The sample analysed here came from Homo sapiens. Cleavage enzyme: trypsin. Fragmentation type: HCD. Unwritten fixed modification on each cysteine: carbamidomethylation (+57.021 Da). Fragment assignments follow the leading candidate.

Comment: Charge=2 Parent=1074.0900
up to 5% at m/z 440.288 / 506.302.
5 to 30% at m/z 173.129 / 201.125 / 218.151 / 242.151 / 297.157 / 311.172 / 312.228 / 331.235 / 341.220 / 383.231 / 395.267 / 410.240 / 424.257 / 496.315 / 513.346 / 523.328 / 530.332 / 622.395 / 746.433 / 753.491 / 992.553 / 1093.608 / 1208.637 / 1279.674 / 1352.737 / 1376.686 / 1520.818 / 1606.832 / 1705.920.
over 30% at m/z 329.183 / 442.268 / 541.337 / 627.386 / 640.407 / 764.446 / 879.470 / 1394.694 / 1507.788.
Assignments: 218.151 -> y2 +AK; 331.235 -> y3 +L; 530.332 -> y5 +AQ; 627.386 -> y6 +P; 764.446 -> y7 +H; 879.470 -> y8 +N[+0.9840]; 992.553 -> y9 +I; 1093.608 -> y10 +T; 1208.637 -> y11 +D; 1279.674 -> y12 +A; 1394.694 -> y13 +D; 1507.788 -> y14 +L; 1705.920 -> y16 +VV; 201.125 -> b2 +SL; 329.183 -> b3 +Q; 442.268 -> b4 +L; 541.337 -> b5 +V; 640.407 -> b6 +V; 753.491 -> b7 +L; 1520.818 -> b14; 1376.686 -> y13-H2O; 311.172 -> b3-H2O; 424.257 -> b4-H2O; 523.328 -> b5-H2O; 622.395 -> b6-H2O; 173.129 -> a2; 513.346 -> a5; 242.151 -> int. LQ; 297.157 -> int. PAQ; 312.228 -> int. LVV; 341.220 -> int. QLV; 410.240 -> int. PAQL; 440.288 -> int. QLVV
Sequences that fit: {"SLQLVVLDADTIN[+0.9840]HPAQLAK": 0.99}
Mods: deamidation on N13
Elemental formula: C95H159N25O31
Matched intensity: 91%
Bonds covered: 16 of 19
From protein: Voltage-dependent L-type calcium channel subunit beta-3 (CACNB3, P54284)
Location: 263-282
Measured neutral mass: 2146.165 Da
Residues whose order the peaks leave open: S1-L2, A16-Q17, A19-K20